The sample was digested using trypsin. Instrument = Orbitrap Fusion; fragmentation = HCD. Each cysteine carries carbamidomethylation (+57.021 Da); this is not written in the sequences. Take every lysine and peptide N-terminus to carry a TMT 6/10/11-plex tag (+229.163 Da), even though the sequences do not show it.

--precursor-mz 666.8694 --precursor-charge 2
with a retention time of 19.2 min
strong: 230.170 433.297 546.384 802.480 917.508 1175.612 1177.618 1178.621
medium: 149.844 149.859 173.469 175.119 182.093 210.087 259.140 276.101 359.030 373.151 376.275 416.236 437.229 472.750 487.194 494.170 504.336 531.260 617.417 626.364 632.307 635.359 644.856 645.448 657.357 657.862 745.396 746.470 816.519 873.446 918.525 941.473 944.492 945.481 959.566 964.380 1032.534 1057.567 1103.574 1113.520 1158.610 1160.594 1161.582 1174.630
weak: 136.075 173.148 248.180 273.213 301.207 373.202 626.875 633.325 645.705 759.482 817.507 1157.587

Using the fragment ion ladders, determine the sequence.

The precursor appears at m/z 666.8694 with charge 2+; its neutral mass is 1331.724 Da.

Stepping through the y ions from the C-terminus, beginning from water plus a proton (19.018):
y1 175.119: +156.101 = R
y(n) 802.480: +627.361 = an unresolved gap
y(n) 917.508: +115.028 = D
y(n) 1032.534: +115.026 = D
Spacing between the final y ion and MH+: 300.20 = A with the terminal +229.16

Take a proton (1.007) as the start and read the b series from the N-terminus:
b1 301.207: +300.200 = A with the terminal +229.16
b2 416.236: +115.029 = D
b3 531.260: +115.024 = D
b4 632.307: +101.047 = T
b5 745.396: +113.089 = L/I
b6 873.446: +128.050 = Q
b7 944.492: +71.046 = A
b8 1057.567: +113.075 = L/I
b9 1158.610: +101.043 = T
Taking water and the last b ion from MH+ leaves 156.11 = R

The peptide comes out as ADDTLQALTR, calculated mass 1331.725 Da. These steps cannot tell L from I.

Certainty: 99%
Assignments: y(1) (175.119) | y(7) (802.480) | y(8) (917.508) | y(9) (1032.534) | b(1) (301.207) | b(2) (416.236) | b(3) (531.260) | b(4) (632.307) | b(5) (745.396) | b(6) (873.446) | b(7) (944.492) | b(8) (1057.567) | b(9) (1158.610) | y(2)-17 (259.140) | a(1) (273.213) | parent-18(2+) (657.862) | intact tag (230.170)